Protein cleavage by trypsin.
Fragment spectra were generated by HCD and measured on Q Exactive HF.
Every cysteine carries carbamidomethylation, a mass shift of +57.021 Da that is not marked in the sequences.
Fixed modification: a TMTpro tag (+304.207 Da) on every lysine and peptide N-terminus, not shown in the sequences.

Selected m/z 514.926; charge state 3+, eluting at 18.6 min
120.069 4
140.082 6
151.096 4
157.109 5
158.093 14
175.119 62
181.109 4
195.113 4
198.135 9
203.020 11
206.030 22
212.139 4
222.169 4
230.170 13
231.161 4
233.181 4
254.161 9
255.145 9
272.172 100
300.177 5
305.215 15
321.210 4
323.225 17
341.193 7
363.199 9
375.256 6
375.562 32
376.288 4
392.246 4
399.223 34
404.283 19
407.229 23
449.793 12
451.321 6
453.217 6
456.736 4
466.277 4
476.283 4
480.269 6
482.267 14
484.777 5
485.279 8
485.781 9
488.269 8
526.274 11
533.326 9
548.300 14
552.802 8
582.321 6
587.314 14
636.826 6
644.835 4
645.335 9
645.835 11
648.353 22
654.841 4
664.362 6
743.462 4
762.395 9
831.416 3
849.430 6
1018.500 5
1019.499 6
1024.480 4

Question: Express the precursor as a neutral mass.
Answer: Result 1541.756 Da; calc: (m/z − 1.00728) × 3.

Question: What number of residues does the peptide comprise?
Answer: 10 residues long.

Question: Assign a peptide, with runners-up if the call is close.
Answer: VEDNSVRS(ph)PR - high, 99%

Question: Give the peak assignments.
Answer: y1-H2O (157.109), y1-NH3 (158.093), y1 (175.119), y2-H2O (254.161), y2-NH3 (255.145), y2 (272.172), whole tag (305.215), y3-H3PO4 (341.193), a1 (376.288), y7-H3PO4++ (399.223), b1 (404.283), y8-H3PO4++ (456.736), p-H3PO4+++ (482.267), b2 (533.326), b7++ (552.802), b8-H3PO4++ (587.314), b3 (648.353), b4 (762.395), b5-H2O (831.416), b5 (849.430)